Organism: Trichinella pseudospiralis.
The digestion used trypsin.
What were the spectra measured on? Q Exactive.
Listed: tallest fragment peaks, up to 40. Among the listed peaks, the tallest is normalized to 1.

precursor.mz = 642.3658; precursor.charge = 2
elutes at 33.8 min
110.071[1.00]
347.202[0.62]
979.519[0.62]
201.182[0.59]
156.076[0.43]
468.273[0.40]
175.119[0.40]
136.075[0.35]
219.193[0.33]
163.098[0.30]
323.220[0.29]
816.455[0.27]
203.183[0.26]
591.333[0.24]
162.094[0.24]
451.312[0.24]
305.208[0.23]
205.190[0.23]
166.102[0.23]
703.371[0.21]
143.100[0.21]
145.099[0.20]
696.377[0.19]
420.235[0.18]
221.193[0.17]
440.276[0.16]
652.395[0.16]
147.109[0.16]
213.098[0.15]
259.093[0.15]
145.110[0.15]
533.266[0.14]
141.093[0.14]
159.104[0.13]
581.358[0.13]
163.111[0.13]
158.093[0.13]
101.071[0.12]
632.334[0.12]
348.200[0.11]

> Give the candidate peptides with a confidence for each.
1. [iTRAQ8plex]-YIAVADATR: 99%

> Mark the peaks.
136.075 [Imm-Y], 158.093 [y1-NH3], 175.119 [y1], 347.202 [y3], 440.276 [a1], 468.273 [b1], 533.266 [y5], 581.358 [b2], 632.334 [y6], 652.395 [b3], 703.371 [y7], 816.455 [y8]

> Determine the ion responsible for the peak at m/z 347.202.
The peak at m/z 347.202 belongs to y3, i.e. the last 3 residues (ATR), charge 1+.

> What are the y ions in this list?
y1, y3, y5, y6, y7 and y8.

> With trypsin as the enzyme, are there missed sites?
Missed cleavages: none.